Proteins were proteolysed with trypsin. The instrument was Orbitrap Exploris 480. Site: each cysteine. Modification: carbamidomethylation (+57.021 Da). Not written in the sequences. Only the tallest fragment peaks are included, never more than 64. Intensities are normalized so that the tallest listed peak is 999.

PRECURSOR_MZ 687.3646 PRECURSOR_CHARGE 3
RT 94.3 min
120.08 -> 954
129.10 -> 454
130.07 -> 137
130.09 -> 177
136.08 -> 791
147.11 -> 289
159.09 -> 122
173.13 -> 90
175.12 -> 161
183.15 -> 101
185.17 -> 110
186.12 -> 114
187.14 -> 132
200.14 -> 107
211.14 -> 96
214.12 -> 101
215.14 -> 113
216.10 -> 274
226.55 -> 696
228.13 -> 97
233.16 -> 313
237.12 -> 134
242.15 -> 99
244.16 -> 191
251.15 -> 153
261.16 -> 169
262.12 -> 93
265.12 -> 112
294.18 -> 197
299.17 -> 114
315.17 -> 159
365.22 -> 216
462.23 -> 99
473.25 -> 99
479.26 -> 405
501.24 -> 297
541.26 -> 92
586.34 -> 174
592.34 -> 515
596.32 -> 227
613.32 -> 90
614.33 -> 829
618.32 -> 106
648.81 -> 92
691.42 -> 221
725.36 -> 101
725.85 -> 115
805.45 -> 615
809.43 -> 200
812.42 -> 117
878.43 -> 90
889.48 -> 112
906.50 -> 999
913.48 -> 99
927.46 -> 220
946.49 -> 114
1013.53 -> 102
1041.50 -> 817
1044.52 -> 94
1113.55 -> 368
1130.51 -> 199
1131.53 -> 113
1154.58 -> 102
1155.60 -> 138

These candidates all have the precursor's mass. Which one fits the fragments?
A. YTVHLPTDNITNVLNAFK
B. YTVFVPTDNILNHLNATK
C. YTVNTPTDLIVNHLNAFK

YTVHLPTDNITNVLNAFK (A).

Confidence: confident, 99%
Fragment matches: 906.50 -> y8 | 120.08 -> imm. F | 614.33 -> b5 | 1041.50 -> b9 | 136.08 -> imm. Y | 805.45 -> y7 | 592.34 -> y5 | 129.10 -> y1-H2O | 479.26 -> y4 | 501.24 -> b4 | 147.11 -> y1 | 216.10 -> internal-TN | 596.32 -> b5-H2O | 691.42 -> y6 | 927.46 -> b8 | 365.22 -> y3 | 294.18 -> y2 | 130.09 -> y1-NH3 | 586.34 -> a5 | 315.17 -> internal-TNV | 251.15 -> internal-HL | 237.12 -> a2 | 187.14 -> internal-IT-CO | 812.42 -> b7 | 299.17 -> internal-LNA | 186.12 -> internal-NV-CO | 215.14 -> internal-IT | 265.12 -> b2 | 889.48 -> y8-NH3 | 200.14 -> internal-NI-CO | 1154.58 -> b10 | 183.15 -> internal-LP-CO | 214.12 -> internal-NV | 473.25 -> a4 | 462.23 -> y4-NH3 | 228.13 -> internal-NI | 211.14 -> internal-LP | 541.26 -> internal-PTDNI